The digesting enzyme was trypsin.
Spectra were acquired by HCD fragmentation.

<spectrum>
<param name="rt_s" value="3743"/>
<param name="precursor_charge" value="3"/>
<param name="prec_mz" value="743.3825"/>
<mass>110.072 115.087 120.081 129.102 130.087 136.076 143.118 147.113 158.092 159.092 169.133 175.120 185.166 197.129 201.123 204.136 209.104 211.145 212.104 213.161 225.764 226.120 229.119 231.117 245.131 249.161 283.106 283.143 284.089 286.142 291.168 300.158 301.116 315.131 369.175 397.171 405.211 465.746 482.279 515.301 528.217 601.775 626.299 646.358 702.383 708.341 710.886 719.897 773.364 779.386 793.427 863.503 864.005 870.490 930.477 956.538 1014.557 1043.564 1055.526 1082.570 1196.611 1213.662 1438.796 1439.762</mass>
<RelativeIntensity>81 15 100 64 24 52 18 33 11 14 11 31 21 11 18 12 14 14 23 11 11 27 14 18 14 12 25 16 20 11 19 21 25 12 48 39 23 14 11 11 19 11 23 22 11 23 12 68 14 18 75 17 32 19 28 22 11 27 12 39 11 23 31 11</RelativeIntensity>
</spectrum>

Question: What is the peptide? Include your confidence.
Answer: [Gln->pyro-Glu]-QGDIM[Oxidation]VFPQGLLHFQINSGK
Certainty: 90%

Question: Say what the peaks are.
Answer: 147.113 [y1], 204.136 [y2], 291.168 [y3], 405.211 [y4], 646.358 [y6], 793.427 [y7], 930.477 [y8], 465.746 [y8²⁺], 1043.564 [y9], 1213.662 [y11], 1438.796 [y13], 719.897 [y13²⁺], 284.089 [b3], 397.171 [b4], 129.102 [y1-H2O], 130.087 [y1-NH3], 710.886 [y13-H2O²⁺], 201.123 [internal DI-CO], 226.120 [internal PQ], 229.119 [internal DI], 245.131 [internal FP], 283.143 [internal PQG], 286.142 [internal GDI], 110.072 [imm. H], 120.081 [imm. F]

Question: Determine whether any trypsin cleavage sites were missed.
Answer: Count: 0.